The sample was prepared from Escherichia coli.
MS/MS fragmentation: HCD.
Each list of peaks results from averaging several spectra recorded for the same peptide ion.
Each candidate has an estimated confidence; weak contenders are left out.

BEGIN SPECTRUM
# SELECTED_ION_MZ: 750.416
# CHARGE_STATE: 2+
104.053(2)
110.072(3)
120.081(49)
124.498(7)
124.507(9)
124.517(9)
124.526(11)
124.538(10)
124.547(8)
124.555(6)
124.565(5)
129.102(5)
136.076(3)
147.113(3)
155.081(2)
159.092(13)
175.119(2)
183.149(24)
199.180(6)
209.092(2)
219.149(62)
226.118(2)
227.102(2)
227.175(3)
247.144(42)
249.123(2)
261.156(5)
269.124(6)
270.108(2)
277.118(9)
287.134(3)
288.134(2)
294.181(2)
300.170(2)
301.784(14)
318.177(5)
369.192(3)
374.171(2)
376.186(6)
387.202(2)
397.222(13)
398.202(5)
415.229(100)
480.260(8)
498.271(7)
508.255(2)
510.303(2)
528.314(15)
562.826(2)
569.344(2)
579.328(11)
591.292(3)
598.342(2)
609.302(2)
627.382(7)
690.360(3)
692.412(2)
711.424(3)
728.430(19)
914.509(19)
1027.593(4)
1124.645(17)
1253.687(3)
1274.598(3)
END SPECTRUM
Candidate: VFEPLWTVIPGNK [firm, 99%]
Modified residues: none; Molecular formula: C73H110N16O18; Calculated mass: 1498.8184 Da; Matched intensity: 72%; Bonds covered: 11 of 12; Organism: Escherichia coli; Residues whose order the peaks leave open: V1-F2
Peak assignments: y4 at 415.229; a2 at 219.149; F immonium at 120.081; b2 at 247.144; y7 at 728.430; y8 at 914.509; y10 at 1124.645; y5 at 528.314; W immonium at 159.092; y4-H2O at 397.222; internal FE at 277.118; internal PLWT at 498.271; y6 at 627.382; b3 at 376.186; internal PGN at 269.124; y4-NH3 at 398.202; y1-H2O at 129.102; y3 at 318.177; y2 at 261.156; y9 at 1027.593; internal WTV-H2O at 369.192; y1 at 147.113; y11 at 1253.687; internal PG at 155.081; internal WTV at 387.202; internal FE-CO at 249.123; internal EP at 227.102; y3-H2O at 300.170; internal FEP at 374.171; internal EP-H2O at 209.092; y10^2 at 562.826; internal WT at 288.134